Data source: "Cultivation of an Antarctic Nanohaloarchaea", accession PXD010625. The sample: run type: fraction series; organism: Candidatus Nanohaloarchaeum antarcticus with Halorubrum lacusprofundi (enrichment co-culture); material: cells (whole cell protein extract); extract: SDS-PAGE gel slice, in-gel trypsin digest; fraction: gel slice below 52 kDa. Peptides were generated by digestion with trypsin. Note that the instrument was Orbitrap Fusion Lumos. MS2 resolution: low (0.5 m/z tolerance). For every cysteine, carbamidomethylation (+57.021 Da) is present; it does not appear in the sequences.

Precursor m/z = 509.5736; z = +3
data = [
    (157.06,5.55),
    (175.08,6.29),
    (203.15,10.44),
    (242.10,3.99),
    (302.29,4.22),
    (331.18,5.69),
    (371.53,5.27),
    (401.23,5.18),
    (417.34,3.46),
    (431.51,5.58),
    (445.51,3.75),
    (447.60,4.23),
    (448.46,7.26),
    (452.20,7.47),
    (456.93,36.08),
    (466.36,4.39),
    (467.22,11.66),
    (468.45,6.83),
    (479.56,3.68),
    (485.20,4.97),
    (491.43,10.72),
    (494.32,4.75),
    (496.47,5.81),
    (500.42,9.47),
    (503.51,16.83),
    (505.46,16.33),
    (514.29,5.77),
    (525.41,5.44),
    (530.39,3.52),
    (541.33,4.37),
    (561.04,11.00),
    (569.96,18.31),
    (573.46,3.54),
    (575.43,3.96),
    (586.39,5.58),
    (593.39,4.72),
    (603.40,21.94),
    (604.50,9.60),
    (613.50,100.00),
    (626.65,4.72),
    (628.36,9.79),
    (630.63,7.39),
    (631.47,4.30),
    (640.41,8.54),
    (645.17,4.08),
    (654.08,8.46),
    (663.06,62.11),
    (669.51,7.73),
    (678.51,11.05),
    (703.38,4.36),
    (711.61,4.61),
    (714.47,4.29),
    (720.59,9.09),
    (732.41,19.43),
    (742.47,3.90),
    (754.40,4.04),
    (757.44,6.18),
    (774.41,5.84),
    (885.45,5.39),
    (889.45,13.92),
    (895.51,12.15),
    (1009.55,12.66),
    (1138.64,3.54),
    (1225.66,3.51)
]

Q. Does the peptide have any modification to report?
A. No, none to report.

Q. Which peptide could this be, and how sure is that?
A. SDVSENYETAQRK, probability 99%

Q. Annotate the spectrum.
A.
y(10)^2	613.50
y(11)^2	663.06
y(5)	603.40
y(6)	732.41
y(9)^2	569.96
parent-H2O^3	503.51
y(8)^2	505.46
y(8)	1009.55
y(7)	895.51
y(9)-H2O^2	561.04
b(2)	203.15
y(5) iso1	604.50
y(12)^2	720.59
y(11)-H2O^2	654.08
y(7)^2	448.46
a(2)	175.08
y(5)-NH3	586.39
y(6)-H2O	714.47
y(9)	1138.64
y(10)	1225.66

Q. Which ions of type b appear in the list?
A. b2.

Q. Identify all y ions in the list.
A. y5, y6, y7, y8, y9, y10, y11 and y12.

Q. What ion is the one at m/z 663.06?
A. Ion y(11)^2 is the peak at m/z 663.06: the last 11 residues (VSENYETAQRK), charge 2+.